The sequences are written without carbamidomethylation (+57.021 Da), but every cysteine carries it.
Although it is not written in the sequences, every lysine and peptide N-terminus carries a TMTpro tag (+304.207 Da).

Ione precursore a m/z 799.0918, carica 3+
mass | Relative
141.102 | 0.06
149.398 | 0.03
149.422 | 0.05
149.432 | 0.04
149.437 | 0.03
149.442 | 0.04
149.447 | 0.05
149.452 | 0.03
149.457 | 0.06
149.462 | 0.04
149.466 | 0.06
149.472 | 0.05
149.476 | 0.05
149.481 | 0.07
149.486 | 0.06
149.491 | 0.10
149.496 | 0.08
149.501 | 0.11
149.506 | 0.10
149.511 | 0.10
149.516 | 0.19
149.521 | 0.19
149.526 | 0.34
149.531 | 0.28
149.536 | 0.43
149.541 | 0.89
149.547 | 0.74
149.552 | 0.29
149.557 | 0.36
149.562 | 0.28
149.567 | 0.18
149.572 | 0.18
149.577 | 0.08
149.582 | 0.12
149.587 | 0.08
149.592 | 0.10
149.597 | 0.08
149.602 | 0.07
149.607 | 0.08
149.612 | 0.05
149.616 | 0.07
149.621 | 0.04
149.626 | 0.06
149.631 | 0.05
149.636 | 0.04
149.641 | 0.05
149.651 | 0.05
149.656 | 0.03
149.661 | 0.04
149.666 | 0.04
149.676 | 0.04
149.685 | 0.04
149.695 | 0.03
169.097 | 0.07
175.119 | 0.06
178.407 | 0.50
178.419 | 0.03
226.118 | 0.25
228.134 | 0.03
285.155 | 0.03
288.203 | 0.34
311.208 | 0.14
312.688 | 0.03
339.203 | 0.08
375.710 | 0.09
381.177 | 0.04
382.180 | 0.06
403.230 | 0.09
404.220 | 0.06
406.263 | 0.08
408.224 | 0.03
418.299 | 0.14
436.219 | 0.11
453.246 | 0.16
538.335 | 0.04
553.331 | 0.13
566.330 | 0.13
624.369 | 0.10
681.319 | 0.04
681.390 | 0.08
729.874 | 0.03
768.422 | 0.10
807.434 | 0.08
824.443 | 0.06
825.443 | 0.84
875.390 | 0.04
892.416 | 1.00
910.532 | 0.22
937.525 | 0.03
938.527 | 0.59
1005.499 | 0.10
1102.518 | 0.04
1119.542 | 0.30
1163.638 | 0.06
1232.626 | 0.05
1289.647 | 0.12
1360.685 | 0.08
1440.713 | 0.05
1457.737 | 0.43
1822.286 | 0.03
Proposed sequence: TFAGSGIPAGINIPNYDDLR - firm
Modifications: only the fixed ones
Formula: C101[13C]7H168N26[15N]2O33
Precursor error: +1.3 ppm
Backbone bonds with an ion: 17 of 19
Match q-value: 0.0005
Organism: Homo sapiens
Precursor neutral mass: 2394.254 Da
Specificity: one end was not made by the enzyme
Interpreted peaks:
* 175.119 = y1
* 226.118 = int(PAG)
* 285.155 = int(GIN)
* 288.203 = y2
* 339.203 = int(GIPA)
* 403.230 = y3
* 406.263 = b1
* 453.246 = int(PAGIN)
* 553.331 = b2
* 566.330 = int(PAGINI)
* 624.369 = b3
* 681.319 = y5
* 681.390 = b4
* 768.422 = b5
* 807.434 = b6-H2O
* 825.443 = b6
* 875.390 = y7-NH3
* 892.416 = y7
* 910.532 = a7
* 938.527 = b7
* 1005.499 = y8
* 1102.518 = y9-NH3
* 1119.542 = y9
* 1163.638 = b10
* 1232.626 = y10
* 1289.647 = y11
* 1360.685 = y12
* 1440.713 = y13-NH3
* 1457.737 = y13

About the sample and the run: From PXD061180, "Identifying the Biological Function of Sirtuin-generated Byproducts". organism=Homo sapiens. Digestion: trypsin. Peptides were fragmented with HCD and the spectra were recorded on Orbitrap Fusion Lumos.